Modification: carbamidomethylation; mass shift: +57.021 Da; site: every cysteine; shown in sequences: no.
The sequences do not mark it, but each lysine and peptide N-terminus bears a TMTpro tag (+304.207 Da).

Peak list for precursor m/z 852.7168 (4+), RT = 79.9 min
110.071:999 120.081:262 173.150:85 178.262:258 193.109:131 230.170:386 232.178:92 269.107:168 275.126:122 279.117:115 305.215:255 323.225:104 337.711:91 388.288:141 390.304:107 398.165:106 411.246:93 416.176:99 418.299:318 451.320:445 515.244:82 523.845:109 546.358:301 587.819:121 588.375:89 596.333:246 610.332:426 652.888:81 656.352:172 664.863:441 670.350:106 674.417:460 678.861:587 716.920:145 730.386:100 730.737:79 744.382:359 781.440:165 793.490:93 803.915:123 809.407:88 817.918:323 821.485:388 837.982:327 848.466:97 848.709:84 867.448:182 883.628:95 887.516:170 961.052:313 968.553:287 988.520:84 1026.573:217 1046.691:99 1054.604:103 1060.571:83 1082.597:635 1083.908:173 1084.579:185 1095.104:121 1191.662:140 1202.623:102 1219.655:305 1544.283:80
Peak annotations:
y1	451.320
y2	883.628
y3	1046.691
y3++	523.845
y5++	652.888
y6++	716.920
y7++	781.440
y8++	837.982
y9++	887.516
y10++	961.052
y11++	1026.573
y12++	1095.104
b1	418.299
b2	546.358
b3	674.417
b4	821.485
b5	968.553
b6	1082.597
b7	1219.655
b7++	610.332
b8++	678.861
b9++	744.382
b10++	817.918
b11++	867.448
b13++	988.520
b7-NH3	1202.623
b8-NH3++	670.350
b10-NH3++	809.407
a1	390.304
a4	793.490
a6	1054.604
a7	1191.662
prec-NH3++++	848.466
int. HM	269.107
int. HH	275.126
int. MF	279.117
int. HMF	416.176
int. HMFV	515.244
H immonium	110.071
F immonium	120.081
intact tag	305.215
prec-NH3++++ M+1	848.709
Call: LQQFFNHHMFVLEQEEYKK (high)
PTMs: only the fixed ones
Chemical formula: C140[13C]21H242N32[15N]6O40S
Calculated monoisotopic mass: 3406.8318 Da
Mass error: +1.8 ppm
Share of listed intensity explained: 75%
Backbone bonds with an ion: 17 of 18
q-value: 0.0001
Neutral mass: 3406.838 Da
Order not shown by the fragments: none

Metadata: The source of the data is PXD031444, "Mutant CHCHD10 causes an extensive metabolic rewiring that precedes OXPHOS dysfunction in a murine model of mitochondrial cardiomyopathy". Sample species: Mus musculus. Sample conditions: material: heart. Proteins were proteolysed with trypsin. Note that the data were acquired on Orbitrap Fusion Lumos with HCD fragmentation.